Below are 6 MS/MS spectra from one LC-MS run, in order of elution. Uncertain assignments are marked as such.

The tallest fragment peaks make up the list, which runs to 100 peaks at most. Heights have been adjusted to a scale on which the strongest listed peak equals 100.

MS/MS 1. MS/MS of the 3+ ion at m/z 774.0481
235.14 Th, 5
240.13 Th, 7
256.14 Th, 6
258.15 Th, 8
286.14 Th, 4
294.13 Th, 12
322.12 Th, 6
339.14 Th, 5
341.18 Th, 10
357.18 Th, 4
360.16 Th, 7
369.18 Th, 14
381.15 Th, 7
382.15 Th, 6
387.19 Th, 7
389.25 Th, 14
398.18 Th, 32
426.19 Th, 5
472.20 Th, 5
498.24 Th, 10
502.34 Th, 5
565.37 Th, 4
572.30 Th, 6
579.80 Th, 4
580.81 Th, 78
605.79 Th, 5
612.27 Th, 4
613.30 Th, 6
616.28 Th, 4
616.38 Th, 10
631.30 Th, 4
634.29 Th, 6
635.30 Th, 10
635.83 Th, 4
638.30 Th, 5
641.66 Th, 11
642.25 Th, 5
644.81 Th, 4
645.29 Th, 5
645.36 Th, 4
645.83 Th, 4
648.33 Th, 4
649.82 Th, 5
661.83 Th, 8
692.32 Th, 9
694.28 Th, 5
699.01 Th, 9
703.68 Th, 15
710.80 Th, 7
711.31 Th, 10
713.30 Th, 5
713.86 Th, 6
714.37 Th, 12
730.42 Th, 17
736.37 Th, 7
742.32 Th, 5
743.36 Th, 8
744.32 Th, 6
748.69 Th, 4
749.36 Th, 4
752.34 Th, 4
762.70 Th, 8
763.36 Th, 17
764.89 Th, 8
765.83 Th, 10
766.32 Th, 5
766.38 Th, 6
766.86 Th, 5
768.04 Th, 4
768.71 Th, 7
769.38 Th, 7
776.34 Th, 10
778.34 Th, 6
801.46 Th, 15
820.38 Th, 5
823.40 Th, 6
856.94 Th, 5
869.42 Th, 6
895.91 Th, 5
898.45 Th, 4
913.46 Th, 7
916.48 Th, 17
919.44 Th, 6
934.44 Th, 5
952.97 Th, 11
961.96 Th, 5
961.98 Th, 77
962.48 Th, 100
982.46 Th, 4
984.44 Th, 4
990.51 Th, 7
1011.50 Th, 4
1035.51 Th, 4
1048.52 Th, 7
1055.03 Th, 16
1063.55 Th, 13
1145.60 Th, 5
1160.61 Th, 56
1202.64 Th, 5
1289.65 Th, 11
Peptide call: NPWPNVDAHSGVLLQH[+57.0215]YGMK
P(correct): 0.55
Runners-up: NPWPNVDAH[+57.0215]SGVLLQHYGMK [0.05]
Peaks accounted for (best match): int VDA (286.14), b3-NH3 (381.15), b3 (398.18), y4 (498.24), int PNVDAH (634.29), y17^3+ (641.66), y5 (692.32), y18^3+ (703.68), y12^2+ (713.86), precursor-H2O^3+ (768.04), y6 (820.38), y16^2+ (913.46), y17-H2O^2+ (952.97), y17^2+ (961.98), y17^2+ M+1 (962.48), y18^2+ (1055.03), y9 (1145.60), y10 (1202.64), y11 (1289.65)

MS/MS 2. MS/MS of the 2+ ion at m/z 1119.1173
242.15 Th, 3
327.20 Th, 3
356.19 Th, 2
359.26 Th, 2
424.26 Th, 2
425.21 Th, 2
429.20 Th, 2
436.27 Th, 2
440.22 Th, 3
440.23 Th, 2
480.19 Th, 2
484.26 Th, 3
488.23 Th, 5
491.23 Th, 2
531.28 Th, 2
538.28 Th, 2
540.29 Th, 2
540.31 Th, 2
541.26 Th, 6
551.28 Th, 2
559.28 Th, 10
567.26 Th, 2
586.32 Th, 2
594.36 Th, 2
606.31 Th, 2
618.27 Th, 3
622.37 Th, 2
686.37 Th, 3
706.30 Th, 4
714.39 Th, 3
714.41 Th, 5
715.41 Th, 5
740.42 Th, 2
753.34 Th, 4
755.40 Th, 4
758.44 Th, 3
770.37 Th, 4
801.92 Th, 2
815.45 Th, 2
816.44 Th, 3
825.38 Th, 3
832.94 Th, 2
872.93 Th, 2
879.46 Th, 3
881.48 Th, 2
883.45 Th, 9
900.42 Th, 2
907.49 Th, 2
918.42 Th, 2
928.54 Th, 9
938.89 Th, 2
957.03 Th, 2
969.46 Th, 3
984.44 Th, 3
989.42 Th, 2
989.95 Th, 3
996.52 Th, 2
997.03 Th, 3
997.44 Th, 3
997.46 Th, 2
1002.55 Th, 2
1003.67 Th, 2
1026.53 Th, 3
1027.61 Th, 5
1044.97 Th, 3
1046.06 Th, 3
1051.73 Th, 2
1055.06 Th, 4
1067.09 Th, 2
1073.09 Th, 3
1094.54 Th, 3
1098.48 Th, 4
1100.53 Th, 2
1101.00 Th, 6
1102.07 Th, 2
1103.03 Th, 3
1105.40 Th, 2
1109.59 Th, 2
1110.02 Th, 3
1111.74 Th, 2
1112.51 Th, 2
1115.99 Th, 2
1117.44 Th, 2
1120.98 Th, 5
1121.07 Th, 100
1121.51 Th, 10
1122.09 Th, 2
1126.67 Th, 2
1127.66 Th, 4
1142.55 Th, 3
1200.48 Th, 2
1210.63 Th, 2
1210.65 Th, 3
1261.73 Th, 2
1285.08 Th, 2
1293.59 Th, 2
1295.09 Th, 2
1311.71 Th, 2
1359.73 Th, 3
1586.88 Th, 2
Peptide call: KTEEAPVEQVVVLTPEQ[+0.9840]LVK
P(correct): 0.30
Peaks accounted for: y3 (359.26), b4 (488.23), b5-H2O (541.26), b5 (559.28), y6 (714.41), b7 (755.40), y7 (815.45), y8 (928.54), b18^2+ (996.52), y9 (1027.61), b19^2+ (1046.06), y19^2+ (1055.06), b10-NH3 (1094.54), y10 (1126.67), b11 (1210.63)

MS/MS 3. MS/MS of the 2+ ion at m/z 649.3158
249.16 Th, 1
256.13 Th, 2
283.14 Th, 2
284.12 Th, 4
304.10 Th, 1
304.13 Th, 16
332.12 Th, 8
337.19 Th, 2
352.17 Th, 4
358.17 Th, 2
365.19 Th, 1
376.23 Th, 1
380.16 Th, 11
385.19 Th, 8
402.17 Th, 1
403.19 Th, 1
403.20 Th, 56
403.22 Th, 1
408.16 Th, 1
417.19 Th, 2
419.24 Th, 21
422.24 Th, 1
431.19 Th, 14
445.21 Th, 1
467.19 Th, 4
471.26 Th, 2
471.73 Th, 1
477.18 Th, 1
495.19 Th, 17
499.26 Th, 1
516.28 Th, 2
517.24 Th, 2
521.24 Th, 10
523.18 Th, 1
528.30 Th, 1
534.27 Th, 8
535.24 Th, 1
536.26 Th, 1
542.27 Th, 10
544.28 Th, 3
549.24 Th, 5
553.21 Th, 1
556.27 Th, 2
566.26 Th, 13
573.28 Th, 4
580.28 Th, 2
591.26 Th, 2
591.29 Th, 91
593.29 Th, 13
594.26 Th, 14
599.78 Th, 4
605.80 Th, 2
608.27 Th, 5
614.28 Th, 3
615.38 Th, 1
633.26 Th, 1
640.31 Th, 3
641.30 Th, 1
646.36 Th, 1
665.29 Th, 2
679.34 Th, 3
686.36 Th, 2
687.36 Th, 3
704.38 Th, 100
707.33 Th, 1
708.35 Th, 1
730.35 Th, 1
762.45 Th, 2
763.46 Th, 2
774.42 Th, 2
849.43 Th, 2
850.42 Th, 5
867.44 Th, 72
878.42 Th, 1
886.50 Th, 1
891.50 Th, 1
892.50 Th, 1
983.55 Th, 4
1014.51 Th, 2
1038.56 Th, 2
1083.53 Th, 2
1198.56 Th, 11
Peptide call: VDS[-18.0106]FYIGDMLR
P(correct): 0.85
Peaks accounted for: a3 (256.13), b3 (284.12), int GDM (304.10), int DS[-18.0106]F (332.12), int S[-18.0106]FY (380.16), a4 (403.20), y3 (419.24), b4 (431.19), int DS[-18.0106]FY (495.19), y4-NH3 (517.24), y4 (534.27), y9^2+ (542.27), a5 (566.26), y5-H2O (573.28), y5 (591.29), b5 (594.26), y10^2+ (599.78), precursor-H2O^2+ (640.31), y6-H2O (686.36), y6 (704.38), y7-H2O (849.43), y7-NH3 (850.42), y7 (867.44), y8 (1014.51), y9 (1083.53), y10 (1198.56)

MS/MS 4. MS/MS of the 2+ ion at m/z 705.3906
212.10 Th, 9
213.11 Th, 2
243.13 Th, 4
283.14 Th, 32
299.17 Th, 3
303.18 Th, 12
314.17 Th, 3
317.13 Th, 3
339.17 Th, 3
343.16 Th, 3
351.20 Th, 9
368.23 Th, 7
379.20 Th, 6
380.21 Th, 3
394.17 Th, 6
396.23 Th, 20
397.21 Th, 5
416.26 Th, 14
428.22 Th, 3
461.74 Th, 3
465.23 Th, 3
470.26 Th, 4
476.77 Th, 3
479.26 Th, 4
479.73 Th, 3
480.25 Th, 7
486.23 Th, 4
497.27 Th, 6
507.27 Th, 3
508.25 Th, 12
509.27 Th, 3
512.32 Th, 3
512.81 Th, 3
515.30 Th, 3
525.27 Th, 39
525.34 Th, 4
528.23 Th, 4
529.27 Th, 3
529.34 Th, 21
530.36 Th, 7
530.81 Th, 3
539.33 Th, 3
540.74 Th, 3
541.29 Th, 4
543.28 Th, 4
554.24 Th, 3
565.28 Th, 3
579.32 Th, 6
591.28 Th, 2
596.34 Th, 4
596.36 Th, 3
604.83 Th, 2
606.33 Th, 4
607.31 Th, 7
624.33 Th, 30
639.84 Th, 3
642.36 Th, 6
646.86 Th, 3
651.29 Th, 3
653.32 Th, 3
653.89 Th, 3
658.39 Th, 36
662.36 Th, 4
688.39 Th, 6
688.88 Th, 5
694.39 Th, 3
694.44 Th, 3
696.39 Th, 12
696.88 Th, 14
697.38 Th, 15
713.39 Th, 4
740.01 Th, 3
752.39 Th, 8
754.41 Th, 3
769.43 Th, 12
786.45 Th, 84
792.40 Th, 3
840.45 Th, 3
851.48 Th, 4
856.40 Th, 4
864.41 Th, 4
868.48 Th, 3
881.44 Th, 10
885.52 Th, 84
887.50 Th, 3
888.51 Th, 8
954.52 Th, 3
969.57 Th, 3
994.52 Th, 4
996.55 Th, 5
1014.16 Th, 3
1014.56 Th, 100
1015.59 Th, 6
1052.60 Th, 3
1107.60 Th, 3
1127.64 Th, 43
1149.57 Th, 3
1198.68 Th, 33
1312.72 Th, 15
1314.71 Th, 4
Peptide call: PNALEVQELIQR
P(correct): 0.99
Peaks accounted for: b2 (212.10), int LE (243.13), b3 (283.14), int NAL (299.17), y2 (303.18), int ALE (314.17), a4 (368.23), b4-NH3 (379.20), b4 (396.23), y3 (416.26), int NALE (428.22), a5 (497.27), b5-NH3 (508.25), y4-NH3 (512.32), b5 (525.27), y4 (529.34), a6 (596.34), b6-H2O (606.33), b6-NH3 (607.31), b6 (624.33), y5 (658.39), precursor-H2O^2+ (696.39), precursor-NH3^2+ (696.88), precursor-NH3^2+ M+1 (697.38), b7 (752.39), y6-NH3 (769.43), y6 (786.45), b8-NH3 (864.41), y7-NH3 (868.48), b8 (881.44), y7 (885.52), b9 (994.52), y8-H2O (996.55), y8 (1014.56), b10 (1107.60), y9 (1127.64), y10 (1198.68), y11 (1312.72)

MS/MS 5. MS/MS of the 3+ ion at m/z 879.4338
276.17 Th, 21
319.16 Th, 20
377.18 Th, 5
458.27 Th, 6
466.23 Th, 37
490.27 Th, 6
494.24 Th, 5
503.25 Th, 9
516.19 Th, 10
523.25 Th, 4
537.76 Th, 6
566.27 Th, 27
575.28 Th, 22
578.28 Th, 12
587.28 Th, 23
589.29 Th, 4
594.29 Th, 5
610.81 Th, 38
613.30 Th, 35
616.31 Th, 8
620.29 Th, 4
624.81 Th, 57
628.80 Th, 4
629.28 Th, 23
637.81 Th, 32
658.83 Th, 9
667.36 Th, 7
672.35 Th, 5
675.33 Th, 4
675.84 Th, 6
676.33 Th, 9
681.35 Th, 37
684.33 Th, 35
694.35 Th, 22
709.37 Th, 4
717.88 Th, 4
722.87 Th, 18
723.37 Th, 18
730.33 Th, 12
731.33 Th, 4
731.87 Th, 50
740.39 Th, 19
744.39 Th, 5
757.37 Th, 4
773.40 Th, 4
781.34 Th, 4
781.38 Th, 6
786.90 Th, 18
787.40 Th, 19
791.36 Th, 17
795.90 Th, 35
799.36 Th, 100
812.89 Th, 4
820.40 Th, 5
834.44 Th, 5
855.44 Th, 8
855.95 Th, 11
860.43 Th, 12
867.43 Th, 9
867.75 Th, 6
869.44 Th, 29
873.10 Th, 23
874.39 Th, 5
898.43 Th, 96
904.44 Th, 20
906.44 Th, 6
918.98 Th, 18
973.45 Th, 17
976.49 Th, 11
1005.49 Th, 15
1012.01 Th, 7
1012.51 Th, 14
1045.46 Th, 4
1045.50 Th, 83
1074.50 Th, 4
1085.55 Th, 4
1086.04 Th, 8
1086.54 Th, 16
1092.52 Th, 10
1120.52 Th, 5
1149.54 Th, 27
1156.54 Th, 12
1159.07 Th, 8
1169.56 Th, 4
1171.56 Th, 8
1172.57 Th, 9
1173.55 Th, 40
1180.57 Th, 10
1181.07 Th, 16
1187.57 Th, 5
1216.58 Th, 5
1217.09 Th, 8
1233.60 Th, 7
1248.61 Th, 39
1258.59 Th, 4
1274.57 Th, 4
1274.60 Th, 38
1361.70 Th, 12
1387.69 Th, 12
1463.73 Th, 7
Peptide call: FKPESSDITSGVLSSFVDAFFNGK[+57.0215]
P(correct): 0.60
Runners-up: FKPESSDITSGVLSSFVD[+57.0215]AFFNGK [0.10]
Peaks accounted for (best match): b2 (276.17), b9-H2O^2+ (494.24), b9^2+ (503.25), int PESSD (516.19), b10-H2O^2+ (537.76), b11-H2O^2+ (566.27), b11^2+ (575.28), b5 (589.29), b12-NH3^2+ (616.31), b12^2+ (624.81), b13-H2O^2+ (672.35), b6 (676.33), b13^2+ (681.35), y6 (740.39), y13^2+ (744.39), b7 (791.36), b8 (904.44), b9 (1005.49), b10-H2O (1074.50), b10 (1092.52), b11 (1149.54), y22-NH3^2+ (1172.57), y22^2+ (1181.07), b23^2+ (1217.09), b12 (1248.61), y11-NH3 (1258.59), b13 (1361.70)

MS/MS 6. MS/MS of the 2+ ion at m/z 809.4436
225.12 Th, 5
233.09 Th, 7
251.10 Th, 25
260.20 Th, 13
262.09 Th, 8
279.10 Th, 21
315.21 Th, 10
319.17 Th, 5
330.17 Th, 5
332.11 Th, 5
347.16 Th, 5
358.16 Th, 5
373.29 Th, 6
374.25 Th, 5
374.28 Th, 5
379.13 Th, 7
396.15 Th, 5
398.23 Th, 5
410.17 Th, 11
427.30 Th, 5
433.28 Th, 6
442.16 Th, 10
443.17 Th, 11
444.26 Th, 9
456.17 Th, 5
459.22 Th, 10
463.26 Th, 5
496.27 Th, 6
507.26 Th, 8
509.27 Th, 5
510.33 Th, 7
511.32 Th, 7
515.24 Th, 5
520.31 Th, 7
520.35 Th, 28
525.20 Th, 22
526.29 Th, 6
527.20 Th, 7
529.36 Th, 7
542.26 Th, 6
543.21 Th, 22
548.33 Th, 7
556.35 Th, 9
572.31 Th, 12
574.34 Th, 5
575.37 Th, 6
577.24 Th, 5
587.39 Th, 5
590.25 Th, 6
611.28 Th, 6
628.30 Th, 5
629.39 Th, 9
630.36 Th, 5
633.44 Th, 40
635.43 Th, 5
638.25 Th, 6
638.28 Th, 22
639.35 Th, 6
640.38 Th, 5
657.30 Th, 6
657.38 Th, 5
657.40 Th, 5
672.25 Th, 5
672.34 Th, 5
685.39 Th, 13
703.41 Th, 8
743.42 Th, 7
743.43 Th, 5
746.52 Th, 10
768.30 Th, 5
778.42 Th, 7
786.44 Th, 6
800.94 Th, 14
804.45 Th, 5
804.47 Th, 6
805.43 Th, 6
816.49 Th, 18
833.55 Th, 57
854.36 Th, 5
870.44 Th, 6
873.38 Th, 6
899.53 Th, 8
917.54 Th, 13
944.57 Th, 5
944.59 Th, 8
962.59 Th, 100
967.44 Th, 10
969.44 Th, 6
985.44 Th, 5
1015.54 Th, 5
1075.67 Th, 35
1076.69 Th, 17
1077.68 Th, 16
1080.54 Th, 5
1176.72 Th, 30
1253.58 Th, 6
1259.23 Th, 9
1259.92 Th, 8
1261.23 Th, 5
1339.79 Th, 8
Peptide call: no reliable match

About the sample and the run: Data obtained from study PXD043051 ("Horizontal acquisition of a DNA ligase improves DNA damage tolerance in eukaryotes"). Species of origin: Adineta vaga. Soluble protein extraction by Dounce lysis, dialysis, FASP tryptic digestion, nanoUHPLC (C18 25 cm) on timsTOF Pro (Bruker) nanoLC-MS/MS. Recorded for this sample: material: whole animal soluble protein extract. Peptides were generated by digestion with trypsin. The experiment used timsTOF Pro as its mass spectrometer.